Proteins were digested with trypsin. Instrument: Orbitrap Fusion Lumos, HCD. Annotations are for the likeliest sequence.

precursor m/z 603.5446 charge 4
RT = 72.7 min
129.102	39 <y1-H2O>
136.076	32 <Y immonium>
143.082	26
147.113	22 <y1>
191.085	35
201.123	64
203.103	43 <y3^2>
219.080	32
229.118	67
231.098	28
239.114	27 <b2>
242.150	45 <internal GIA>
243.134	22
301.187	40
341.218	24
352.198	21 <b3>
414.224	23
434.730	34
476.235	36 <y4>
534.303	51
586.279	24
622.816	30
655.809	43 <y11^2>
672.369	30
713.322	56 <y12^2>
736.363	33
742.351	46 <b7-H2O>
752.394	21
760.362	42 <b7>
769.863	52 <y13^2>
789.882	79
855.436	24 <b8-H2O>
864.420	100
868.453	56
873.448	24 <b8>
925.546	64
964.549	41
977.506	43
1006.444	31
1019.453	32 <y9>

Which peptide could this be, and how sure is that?
THIYSGTLLDYKDEEGIAEEK (0.99)
Apparently also in the isolation window: DILGASDPYVR [z=2] - b2 229.118, y4 534.303, y6 736.363, y8 864.420, y9 977.506